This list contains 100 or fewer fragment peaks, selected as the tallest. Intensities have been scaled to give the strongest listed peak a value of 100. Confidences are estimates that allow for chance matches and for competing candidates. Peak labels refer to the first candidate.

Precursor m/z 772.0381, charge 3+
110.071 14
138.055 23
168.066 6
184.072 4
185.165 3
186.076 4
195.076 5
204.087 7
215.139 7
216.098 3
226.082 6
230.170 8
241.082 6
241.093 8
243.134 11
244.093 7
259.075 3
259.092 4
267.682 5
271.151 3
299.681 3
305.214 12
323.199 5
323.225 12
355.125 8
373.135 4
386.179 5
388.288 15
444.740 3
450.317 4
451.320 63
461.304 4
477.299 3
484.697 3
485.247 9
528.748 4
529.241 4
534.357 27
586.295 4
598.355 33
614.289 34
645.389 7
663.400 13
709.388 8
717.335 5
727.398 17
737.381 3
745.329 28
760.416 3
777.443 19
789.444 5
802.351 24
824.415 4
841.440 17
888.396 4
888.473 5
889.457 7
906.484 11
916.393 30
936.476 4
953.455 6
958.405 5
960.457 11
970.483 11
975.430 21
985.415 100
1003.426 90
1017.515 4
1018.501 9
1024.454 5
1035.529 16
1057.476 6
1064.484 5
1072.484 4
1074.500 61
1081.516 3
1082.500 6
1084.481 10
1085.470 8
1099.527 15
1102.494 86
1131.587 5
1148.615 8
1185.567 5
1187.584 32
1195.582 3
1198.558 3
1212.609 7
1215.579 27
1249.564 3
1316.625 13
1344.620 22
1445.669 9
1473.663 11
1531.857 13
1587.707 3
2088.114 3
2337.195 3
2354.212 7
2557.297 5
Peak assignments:
internal-IE-CO 215.139
internal-EN-CO 216.098
internal-EN-H2O 226.082
internal-EE-H2O 241.082
internal-IE 243.134
internal-EN 244.093
internal-EE 259.092
y2-CH4SO²⁺ 267.682
b2 271.151
y2²⁺ 299.681
whole tag 305.214
internal-EEN-H2O 355.125
internal-EEN 373.135
b3 386.179
y1 451.320
b4 485.247
y2-CH4SO 534.357
a5 586.295
y2 598.355
b5 614.289
y3-CH4SO 663.400
y3-H2O 709.388
a6 717.335
y3 727.398
b6 745.329
y4-CH4SO 777.443
b7 802.351
y4-NH3 824.415
y4 841.440
a8 888.396
y5-CH4SO 906.484
b8 916.393
y5-NH3 953.455
y5 970.483
a9 975.430
b9-H2O 985.415
b9 1003.426
y6-CH4SO 1035.529
a10 1074.500
y6-H2O 1081.516
y6-NH3 1082.500
b10-H2O 1084.481
b10-NH3 1085.470
y6 1099.527
b10 1102.494
y7-CH4SO 1148.615
a11 1187.584
y7-NH3 1195.582
b11-NH3 1198.558
y7 1212.609
b11 1215.579
a12 1316.625
b12 1344.620
a13 1445.669
b13 1473.663
b14 1587.707
Ranking:
- NRDVEMGNSVIEENEM(+15.99)K(+304.21) - near certain
PTMs: oxidation on M16 and a TMTpro tag on K17
Theoretical neutral mass: 2313.0902 Da
Explained intensity: 79%
Cleavages seen: 15 of 16
Protein: Excitatory amino acid transporter 1 (Slc1a3, P24942)
Precursor neutral mass: 2313.092 Da
Order not shown by the fragments: N1-R2

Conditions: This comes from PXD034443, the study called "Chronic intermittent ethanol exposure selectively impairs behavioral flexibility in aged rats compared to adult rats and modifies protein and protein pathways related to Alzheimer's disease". The sample under study is from Rattus norvegicus. Conditions of this sample: material: hippocampus; time: young adult (8 weeks old at start); tmt mix: ethanol gavage and water gavage rats; fraction: 23. The peptides come from proteins digested with trypsin. Data were collected on Q Exactive HF.